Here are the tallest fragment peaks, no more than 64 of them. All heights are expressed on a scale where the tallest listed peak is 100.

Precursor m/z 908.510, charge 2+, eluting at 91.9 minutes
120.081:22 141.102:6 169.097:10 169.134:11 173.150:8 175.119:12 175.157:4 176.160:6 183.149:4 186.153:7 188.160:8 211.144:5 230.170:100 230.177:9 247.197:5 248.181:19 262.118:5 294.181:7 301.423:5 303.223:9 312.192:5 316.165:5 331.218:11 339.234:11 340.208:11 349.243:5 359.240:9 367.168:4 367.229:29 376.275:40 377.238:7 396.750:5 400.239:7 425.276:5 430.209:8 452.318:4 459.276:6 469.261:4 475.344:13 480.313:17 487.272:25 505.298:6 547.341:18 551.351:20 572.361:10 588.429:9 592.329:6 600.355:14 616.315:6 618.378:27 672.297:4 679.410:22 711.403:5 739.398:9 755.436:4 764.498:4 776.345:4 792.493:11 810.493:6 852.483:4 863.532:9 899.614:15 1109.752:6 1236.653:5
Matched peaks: {"376.275": "y1+", "475.344": "y2+", "588.429": "y3+", "377.238": "b1+", "505.298": "b2+", "592.329": "b3+", "739.398": "b4+", "852.483": "b5+", "349.243": "a1+", "711.403": "a4+", "120.081": "imm(F)", "230.170": "cleaved tag"}
Peptide call: [TMT6plex]-FQSFIESC[Carbamidomethyl]LVK[TMT6plex] - very strong
Modifications: a TMT 6/10/11-plex tag on the N-terminus, carbamidomethylation on C8 and a TMT 6/10/11-plex tag on K11
Formula: C78[13C]8H136N16[15N]2O22S
Matched intensity: 32%
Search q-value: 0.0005
Source protein: Traf2 and NCK-interacting protein kinase (Tnik, P83510)
Measured neutral mass: 1815.005 Da
Residues the ladder does not order: E6-C8

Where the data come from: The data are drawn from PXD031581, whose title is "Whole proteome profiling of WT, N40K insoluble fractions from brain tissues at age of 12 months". Source species: Mus musculus. The sample: run type: fraction series; material: hippocampus; time: 12 months of age; extract: RIPA-insoluble fraction (8 M urea, 2% SDS); tmt mix: wild type and N40K transgenic; fraction: 32. Protease used: trypsin. Peptides were fragmented with HCD and the spectra were recorded on Q Exactive HF.